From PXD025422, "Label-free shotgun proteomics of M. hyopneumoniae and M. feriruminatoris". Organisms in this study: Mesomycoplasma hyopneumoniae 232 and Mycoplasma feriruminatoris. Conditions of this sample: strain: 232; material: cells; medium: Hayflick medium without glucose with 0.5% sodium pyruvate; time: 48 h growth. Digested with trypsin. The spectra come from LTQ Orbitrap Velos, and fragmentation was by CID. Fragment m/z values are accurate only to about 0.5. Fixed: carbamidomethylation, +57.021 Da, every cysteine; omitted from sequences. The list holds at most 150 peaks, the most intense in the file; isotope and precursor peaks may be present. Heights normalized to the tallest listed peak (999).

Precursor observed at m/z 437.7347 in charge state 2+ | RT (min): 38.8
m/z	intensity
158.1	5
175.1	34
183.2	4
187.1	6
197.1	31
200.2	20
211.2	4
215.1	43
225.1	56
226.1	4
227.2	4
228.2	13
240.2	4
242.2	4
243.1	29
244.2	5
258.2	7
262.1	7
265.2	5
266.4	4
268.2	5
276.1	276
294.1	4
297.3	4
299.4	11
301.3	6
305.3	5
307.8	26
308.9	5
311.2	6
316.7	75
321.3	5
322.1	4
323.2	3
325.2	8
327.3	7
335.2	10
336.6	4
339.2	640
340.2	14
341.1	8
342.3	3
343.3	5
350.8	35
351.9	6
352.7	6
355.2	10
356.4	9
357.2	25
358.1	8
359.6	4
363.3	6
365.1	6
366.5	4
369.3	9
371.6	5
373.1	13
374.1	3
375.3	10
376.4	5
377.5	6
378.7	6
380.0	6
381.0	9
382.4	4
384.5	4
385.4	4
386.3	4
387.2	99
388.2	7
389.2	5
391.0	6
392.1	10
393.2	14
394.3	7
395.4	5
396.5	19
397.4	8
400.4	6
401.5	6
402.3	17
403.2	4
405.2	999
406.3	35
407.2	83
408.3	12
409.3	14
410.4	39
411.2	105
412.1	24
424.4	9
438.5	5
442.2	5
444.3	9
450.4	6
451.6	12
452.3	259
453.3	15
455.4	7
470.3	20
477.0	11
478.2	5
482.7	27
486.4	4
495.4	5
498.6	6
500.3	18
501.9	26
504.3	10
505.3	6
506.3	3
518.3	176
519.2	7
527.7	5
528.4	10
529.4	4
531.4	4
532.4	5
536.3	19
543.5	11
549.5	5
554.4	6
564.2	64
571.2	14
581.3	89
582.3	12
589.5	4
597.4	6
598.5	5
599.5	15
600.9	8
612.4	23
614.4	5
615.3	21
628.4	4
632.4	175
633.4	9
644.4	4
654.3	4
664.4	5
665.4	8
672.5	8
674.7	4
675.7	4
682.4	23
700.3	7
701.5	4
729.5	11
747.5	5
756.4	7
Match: ELNIETR
Probability: 99%
Elemental formula: C36H63N11O14; Calculated monoisotopic mass: 873.4556 Da; Error: -0.9 ppm; Share of listed intensity explained: 71%; Backbone bonds with an ion: 5 of 6; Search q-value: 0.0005; Taxon: Mesomycoplasma hyopneumoniae; Measured neutral mass: 873.455 Da; Order not shown by the fragments: E1-L2
Annotation: y1+ at 175.1, y2+ at 276.1, y3+ at 405.2, y4+ at 518.3, y5+ at 632.4, y5++ at 316.7, b2+ at 243.1, b3+ at 357.2, b4+ at 470.3, y3-H2O+ at 387.2, y5-NH3+ at 615.3, b2-H2O+ at 225.1, b3-H2O+ at 339.2, b4-H2O+ at 452.3, b5-H2O+ at 581.3, b6-H2O+ at 682.4, a2+ at 215.1, b3+ iso1 at 358.1, y3-H2O+ iso1 at 388.2, y3+ iso1 at 406.3, b4-H2O+ iso1 at 453.3, y4+ iso1 at 519.2, b5-H2O+ iso1 at 582.3, y5+ iso1 at 633.4